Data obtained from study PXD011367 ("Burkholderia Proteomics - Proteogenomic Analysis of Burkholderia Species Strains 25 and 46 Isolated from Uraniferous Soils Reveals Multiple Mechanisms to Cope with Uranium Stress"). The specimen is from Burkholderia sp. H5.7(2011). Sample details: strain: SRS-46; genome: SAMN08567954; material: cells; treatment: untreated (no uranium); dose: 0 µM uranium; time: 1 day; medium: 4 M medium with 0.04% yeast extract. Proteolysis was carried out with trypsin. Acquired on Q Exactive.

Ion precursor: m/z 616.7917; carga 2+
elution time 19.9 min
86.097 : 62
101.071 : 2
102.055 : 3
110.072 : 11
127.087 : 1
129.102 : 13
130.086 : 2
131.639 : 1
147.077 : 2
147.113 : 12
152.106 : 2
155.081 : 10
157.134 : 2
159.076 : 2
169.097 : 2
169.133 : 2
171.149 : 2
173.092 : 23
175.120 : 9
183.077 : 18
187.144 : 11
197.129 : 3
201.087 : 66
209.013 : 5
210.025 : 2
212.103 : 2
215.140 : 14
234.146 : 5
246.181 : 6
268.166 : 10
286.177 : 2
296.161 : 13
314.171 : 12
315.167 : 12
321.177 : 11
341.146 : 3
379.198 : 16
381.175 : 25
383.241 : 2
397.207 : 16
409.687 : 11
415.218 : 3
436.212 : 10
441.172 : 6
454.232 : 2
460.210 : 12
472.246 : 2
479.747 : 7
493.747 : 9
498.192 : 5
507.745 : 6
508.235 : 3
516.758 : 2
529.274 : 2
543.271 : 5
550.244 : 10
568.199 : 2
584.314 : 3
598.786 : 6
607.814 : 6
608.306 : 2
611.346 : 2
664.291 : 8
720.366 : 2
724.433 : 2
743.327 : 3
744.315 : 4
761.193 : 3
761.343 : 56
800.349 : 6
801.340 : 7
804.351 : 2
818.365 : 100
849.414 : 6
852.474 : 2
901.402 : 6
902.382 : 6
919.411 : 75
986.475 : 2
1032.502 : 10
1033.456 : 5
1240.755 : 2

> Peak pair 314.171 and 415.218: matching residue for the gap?
With a residue mass of 101.048, threonine (T) matches the gap of 101.047.

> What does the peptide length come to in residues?
It contains 12 residues.

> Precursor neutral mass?
1231.569 Da, obtained as 2 × (m/z − 1.00728).

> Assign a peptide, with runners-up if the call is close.
EALTGPNNDSSK
Posterior probability: 0.99

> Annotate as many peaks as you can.
L/I immonium 86.10; a1 102.06; internal-GP-CO 127.09; y1-H2O 129.10; y1-NH3 130.09; y1 147.11; internal-GP 155.08; internal-TG 159.08; a2 173.09; b2-H2O 183.08; internal-LT-CO 187.14; internal-LT-H2O 197.13; b2 201.09; internal-PN 212.10; internal-LT 215.14; y2 234.15; a3 286.18; b3-H2O 296.16; b3 314.17; y3 321.18; y7²⁺ 381.18; b4-H2O 397.21; y8²⁺ 409.69; b4 415.22; internal-PNND 441.17; b5-H2O 454.23; y9²⁺ 460.21; b5 472.25; y10-H2O²⁺ 507.75; y10-NH3²⁺ 508.24; y10²⁺ 516.76; y11-H2O²⁺ 543.27; y5 550.24; y6 664.29; y7-H2O 743.33; y7-NH3 744.32; y7 761.34; y8-H2O 800.35; y8-NH3 801.34; y8 818.37; y9-H2O 901.40; y9-NH3 902.38; y9 919.41; y10 1032.50

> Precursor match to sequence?
theoretical_mz=616.7913; error=+0.6 ppm.

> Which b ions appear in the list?
b2, b3, b4 and b5.